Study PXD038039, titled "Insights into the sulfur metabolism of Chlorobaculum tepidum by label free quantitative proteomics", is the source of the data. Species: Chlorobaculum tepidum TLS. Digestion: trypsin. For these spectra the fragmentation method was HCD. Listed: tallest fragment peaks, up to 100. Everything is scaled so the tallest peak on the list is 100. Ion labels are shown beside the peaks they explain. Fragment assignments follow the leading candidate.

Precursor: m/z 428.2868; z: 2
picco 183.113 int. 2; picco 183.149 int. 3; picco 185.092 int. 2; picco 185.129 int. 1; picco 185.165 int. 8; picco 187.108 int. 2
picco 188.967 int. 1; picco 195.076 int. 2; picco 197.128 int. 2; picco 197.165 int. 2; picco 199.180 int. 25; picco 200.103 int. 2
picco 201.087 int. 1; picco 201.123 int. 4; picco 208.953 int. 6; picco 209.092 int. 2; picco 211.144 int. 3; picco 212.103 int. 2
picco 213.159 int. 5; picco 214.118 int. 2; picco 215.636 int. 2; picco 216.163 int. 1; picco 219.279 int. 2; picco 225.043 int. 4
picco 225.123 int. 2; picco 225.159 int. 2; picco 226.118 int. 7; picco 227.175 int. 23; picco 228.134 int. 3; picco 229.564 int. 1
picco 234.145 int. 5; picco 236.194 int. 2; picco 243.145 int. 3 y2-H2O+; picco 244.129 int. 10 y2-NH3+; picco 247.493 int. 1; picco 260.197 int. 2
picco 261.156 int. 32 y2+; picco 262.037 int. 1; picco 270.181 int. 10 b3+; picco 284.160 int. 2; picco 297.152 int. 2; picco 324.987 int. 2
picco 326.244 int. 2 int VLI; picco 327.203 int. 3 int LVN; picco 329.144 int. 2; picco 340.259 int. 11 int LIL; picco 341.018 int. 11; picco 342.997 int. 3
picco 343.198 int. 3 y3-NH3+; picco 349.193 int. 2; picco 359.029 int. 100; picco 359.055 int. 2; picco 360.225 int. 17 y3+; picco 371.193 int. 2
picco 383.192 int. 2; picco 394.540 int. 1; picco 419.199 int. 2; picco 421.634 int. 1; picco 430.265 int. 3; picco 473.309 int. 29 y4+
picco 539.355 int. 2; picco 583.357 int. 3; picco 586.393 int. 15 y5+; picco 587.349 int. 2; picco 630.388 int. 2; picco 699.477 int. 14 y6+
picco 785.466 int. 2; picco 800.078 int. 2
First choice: GVLILVNK, very high
Modified residues: none; Chemical formula: C40H74N10O10; Theoretical neutral mass: 854.5589 Da; Matched intensity: 35%; Cleavages seen: 5 of 7; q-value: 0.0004; Organism: Chlorobaculum tepidum; Precursor neutral mass: 854.559 Da; Order taken from the database: G1-V2, N7-K8